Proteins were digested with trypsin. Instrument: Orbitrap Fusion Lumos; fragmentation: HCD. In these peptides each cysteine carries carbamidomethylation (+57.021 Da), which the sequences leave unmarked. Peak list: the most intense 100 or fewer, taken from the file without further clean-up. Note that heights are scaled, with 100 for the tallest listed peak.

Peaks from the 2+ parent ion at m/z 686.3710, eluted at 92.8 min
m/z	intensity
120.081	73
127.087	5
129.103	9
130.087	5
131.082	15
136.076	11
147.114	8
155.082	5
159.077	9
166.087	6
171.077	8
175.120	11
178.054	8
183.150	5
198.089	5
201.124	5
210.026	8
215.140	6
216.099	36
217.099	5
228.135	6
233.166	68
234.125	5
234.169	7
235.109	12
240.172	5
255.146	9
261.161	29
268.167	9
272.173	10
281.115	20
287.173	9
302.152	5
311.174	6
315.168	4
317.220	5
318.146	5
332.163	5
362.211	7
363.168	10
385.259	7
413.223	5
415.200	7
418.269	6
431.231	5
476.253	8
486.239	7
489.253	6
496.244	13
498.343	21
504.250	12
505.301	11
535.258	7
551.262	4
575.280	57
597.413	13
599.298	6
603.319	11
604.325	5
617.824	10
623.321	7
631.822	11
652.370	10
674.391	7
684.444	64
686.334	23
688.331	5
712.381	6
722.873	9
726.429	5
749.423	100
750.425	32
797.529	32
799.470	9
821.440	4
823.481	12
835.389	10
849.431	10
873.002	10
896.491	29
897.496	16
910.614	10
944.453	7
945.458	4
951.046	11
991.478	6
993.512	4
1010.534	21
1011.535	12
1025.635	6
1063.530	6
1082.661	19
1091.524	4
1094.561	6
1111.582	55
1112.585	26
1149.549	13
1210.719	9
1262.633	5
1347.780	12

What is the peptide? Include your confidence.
{"FLTNFPFSTAVK": "99%"}

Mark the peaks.
749.423 [y(7)], 120.081 [imm F], 233.166 [a(2)], 1111.582 [y(10)], 750.425 [y(7) M+1], 261.161 [b(2)], 896.491 [y(8)], 1112.585 [y(10) M+1], 1010.534 [y(9)], 897.496 [y(8) M+1], 504.250 [internal PFSTA], 1011.535 [y(9) M+1], 603.319 [internal PFSTAV], 505.301 [y(5)], 849.431 [b(7)-H2O], 363.168 [internal TNF], 652.370 [y(6)], 129.103 [y(1)-H2O], 476.253 [b(4)], 147.114 [y(1)], 362.211 [b(3)], 234.169 [a(2) M+1], 623.321 [b(5)], 1094.561 [y(10)-NH3], 418.269 [y(4)], 317.220 [y(3)], 604.325 [internal PFSTAV M+1], 332.163 [internal PFS], 130.087 [y(1)-NH3], 993.512 [y(9)-NH3]

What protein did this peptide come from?
Inactive serine protease 35 (PRSS35, Q8N3Z0), residues 138 to 149.

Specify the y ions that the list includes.
y1, y3, y4, y5, y6, y7, y8, y9 and y10.